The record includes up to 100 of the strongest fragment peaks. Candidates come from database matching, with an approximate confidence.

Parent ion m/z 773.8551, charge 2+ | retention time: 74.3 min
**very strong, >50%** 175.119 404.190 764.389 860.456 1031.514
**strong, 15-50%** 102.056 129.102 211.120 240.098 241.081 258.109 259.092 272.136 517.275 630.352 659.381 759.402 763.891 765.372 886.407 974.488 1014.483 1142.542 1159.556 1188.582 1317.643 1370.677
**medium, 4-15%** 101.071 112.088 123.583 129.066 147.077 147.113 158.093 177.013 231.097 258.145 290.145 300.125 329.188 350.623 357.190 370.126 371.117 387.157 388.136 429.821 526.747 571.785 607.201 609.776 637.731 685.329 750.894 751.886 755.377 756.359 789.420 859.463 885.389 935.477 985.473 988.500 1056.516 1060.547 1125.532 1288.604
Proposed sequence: EEEQGNTELINDR (99%)
Modifications: none
Elemental formula: C61H99N19O28
Theoretical neutral mass: 1545.6907 Da
Mass error: +3.2 ppm
Bond coverage: 11 of 12
Protein: Myosin-9 (MYH9, P35579)
Taxon: Homo sapiens
Observed mass: 1545.696 Da
Residues whose order the peaks leave open: none
Peak assignments: 101.071 [Q immonium]; 102.056 [a1]; 112.088 [R-NH3 immonium]; 158.093 [y1-NH3]; 175.119 [y1]; 231.097 [a2]; 240.098 [internal EQ-H2O]; 241.081 [b2-H2O]; 258.109 [internal EQ]; 259.092 [b2]; 272.136 [y2-H2O]; 290.145 [y2]; 370.126 [b3-H2O]; 387.157 [y3-NH3]; 388.136 [b3]; 404.190 [y3]; 517.275 [y4]; 571.785 [y10-NH3++]; 630.352 [y5]; 759.402 [y6]; 860.456 [y7]; 974.488 [y8]; 1014.483 [y9-NH3]; 1031.514 [y9]; 1142.542 [y10-NH3]; 1159.556 [y10]; 1288.604 [y11]

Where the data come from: The sample under study is from Homo sapiens. Fragmentation mode: HCD.